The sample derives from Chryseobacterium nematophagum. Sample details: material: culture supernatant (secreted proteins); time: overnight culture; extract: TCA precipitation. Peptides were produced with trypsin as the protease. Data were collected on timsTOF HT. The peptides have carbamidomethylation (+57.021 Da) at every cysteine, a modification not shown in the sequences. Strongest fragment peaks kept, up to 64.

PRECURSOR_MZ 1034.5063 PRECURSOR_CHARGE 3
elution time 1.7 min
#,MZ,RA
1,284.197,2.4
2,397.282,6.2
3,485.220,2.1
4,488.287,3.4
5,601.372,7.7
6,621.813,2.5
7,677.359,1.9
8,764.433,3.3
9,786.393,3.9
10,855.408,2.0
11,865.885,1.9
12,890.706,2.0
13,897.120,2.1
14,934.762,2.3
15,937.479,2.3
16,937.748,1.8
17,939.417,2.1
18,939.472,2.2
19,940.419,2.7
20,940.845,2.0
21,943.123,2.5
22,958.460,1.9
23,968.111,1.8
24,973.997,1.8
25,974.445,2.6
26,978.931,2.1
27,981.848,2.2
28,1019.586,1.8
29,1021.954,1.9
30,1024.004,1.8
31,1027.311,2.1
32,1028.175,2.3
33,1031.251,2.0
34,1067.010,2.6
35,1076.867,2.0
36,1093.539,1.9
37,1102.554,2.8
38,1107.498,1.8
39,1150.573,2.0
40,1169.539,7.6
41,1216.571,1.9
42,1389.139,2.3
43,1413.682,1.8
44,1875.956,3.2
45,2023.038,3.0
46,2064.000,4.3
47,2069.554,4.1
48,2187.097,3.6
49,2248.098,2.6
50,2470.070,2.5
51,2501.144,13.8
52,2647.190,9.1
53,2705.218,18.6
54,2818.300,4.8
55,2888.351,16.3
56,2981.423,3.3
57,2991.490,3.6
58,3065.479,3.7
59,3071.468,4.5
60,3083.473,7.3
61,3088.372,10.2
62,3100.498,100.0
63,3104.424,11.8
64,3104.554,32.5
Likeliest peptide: IVAIGFYGENLELSHSSFGGWESFGLER
Estimated confidence: weak
Neutral mass: 3100.497 Da
Labelled peaks: 1169.539 = y21++, 2501.144 = y22+, 2705.218 = y24+, 2818.300 = y25+, 284.197 = b3+, 397.282 = b4+, 601.372 = b6+, 764.433 = b7+, 973.997 = b18-H2O++, 2248.098 = b21-NH3+